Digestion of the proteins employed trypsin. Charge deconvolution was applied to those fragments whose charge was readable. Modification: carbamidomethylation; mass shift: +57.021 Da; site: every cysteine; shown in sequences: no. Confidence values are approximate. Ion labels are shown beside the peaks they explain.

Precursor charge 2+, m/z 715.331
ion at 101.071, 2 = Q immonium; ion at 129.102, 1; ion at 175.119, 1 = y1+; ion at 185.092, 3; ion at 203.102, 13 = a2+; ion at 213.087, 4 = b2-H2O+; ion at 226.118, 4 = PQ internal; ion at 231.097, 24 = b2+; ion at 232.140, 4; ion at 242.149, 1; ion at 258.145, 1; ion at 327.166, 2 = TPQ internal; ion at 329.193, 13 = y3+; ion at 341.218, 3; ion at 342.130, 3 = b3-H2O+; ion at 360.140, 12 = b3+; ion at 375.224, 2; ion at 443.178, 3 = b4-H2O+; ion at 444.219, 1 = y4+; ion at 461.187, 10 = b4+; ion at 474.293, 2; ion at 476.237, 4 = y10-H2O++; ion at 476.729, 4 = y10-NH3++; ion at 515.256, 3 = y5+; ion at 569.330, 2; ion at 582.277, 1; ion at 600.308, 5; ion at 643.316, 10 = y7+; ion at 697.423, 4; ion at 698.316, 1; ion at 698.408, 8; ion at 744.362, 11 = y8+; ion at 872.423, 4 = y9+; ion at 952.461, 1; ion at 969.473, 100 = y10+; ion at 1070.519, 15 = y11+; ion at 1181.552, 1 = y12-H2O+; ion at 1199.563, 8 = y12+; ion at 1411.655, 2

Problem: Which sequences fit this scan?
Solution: TEETPQTGAAN(deam)GPR (confidence 0.99)

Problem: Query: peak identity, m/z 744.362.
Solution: Assignment for m/z 744.362: y8+, i.e. the last 8 residues (TGAANGPR), charge 1+.

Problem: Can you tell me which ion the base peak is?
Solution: The ion y10+ gives the peak at m/z 969.473; it corresponds to the last 10 residues (PQTGAANGPR), charge 1+.

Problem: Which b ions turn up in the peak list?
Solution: b2, b3 and b4.